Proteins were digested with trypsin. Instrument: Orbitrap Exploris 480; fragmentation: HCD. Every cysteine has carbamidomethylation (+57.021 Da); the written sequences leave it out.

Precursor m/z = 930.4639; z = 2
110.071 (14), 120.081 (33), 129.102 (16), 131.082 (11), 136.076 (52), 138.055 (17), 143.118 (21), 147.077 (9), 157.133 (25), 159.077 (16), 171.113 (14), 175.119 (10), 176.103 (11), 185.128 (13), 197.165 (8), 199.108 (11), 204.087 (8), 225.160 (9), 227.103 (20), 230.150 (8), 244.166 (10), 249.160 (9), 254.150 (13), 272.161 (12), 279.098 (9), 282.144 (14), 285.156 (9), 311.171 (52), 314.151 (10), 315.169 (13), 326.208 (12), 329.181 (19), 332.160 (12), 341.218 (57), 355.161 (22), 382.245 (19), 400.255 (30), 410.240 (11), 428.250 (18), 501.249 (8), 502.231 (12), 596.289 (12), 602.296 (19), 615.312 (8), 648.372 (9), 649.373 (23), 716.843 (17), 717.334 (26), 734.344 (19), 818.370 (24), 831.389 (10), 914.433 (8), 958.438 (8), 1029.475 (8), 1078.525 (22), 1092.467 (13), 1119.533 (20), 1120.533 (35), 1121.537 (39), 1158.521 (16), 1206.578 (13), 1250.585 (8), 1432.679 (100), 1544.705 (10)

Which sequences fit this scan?
#1 GLTGVPEQFLTDTCPPK (confidence 99%)

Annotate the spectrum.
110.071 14 unassigned
120.081 33 imm(F)
129.102 16 y1-H2O
131.082 11 internal-TG-CO
136.076 52 unassigned
138.055 17 unassigned
143.118 21 a2
147.077 9 unassigned
157.133 25 unassigned
159.077 16 internal-TG
171.113 14 b2
175.119 10 unassigned
176.103 11 unassigned
185.128 13 unassigned
197.165 8 unassigned
199.108 11 internal-PE-CO
204.087 8 unassigned
225.160 9 unassigned
227.103 20 internal-PE
230.150 8 unassigned
244.166 10 y2
249.160 9 unassigned
254.150 13 b3-H2O
272.161 12 b3
279.098 9 unassigned
282.144 14 unassigned
285.156 9 unassigned
311.171 52 b4-H2O
314.151 10 unassigned
315.169 13 unassigned
326.208 12 unassigned
329.181 19 b4
332.160 12 unassigned
341.218 57 y3
355.161 22 internal-PEQ
382.245 19 unassigned
400.255 30 a5
410.240 11 b5-H2O
428.250 18 b5
501.249 8 y4
502.231 12 internal-PEQF
596.289 12 unassigned
602.296 19 y5
615.312 8 internal-PEQFL
648.372 9 unassigned
649.373 23 unassigned
716.843 17 y12++
717.334 26 unassigned
734.344 19 unassigned
818.370 24 y7
831.389 10 unassigned
914.433 8 y8-NH3
958.438 8 unassigned
1029.475 8 unassigned
1078.525 22 y9
1092.467 13 unassigned
1119.533 20 unassigned
1120.533 35 unassigned
1121.537 39 unassigned
1158.521 16 unassigned
1206.578 13 y10
1250.585 8 unassigned
1432.679 100 y12
1544.705 10 unassigned

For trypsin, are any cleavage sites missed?
It has none.

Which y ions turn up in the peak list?
y2, y3, y4, y5, y7, y9, y10 and y12.

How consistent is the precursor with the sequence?
Expected m/z 930.4640; deviation -0.1 ppm.